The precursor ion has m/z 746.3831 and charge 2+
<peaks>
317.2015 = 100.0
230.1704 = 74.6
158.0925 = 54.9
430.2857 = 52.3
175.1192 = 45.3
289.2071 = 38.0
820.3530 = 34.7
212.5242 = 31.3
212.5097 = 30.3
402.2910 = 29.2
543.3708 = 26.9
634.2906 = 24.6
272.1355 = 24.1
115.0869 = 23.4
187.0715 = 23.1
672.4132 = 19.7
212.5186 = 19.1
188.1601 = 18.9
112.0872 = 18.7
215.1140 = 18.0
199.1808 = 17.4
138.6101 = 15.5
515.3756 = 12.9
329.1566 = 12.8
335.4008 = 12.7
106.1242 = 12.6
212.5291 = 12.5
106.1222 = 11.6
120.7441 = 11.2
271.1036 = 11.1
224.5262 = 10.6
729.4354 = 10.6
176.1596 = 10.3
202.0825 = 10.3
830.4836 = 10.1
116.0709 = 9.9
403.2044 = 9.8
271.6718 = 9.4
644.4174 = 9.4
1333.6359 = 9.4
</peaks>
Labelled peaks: 175.1192 = y1 +R, 403.2044 = y5, 634.2906 = y8 +GSS, 820.3530 = y10 +GE, 317.2015 = b1 +[TMT6plex]-S, 430.2857 = b2 +L, 543.3708 = b3 +L, 672.4132 = b4 +E, 729.4354 = b5 +G, 158.0925 = y1-NH3, 215.1140 = y2-NH3, 272.1355 = y3-NH3, 329.1566 = y4-NH3, 289.2071 = a1, 402.2910 = a2, 515.3756 = a3, 644.4174 = a4, 187.0715 = EG internal, 202.0825 = SGG internal, 112.0872 = immonium R-NH3, 230.1704 = cleaved tag
Peptide matches:
1) [TMT6plex]-SLLEGEGSSGGGGR - 99%
Modified residues: a TMT 6/10/11-plex tag on the N-terminus | Formula: C57[13C]4H103N18[15N]O24 | Precursor error: -0.8 ppm | Explained intensity: 69% | Bonds covered: 8 of 13 | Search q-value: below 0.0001 | Neutral mass: 1490.752 Da | Order taken from the database: G7-S9

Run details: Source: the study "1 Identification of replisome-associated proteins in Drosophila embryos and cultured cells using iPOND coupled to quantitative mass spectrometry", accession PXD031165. Sample source (organism): Drosophila melanogaster. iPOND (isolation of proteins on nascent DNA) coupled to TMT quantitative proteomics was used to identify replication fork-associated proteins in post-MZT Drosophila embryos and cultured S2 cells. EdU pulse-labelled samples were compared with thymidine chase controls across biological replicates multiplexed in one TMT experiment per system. Conditions of this sample: material: whole embryos; time: 3-5 h after egg laying (post-MZT); extract: iPOND streptavidin pull-down of EdU-labelled nascent chromatin; multiplexed conditions: EdU pulse and thymidine chase replicates. Protease: trypsin. The spectra were recorded with HCD fragmentation.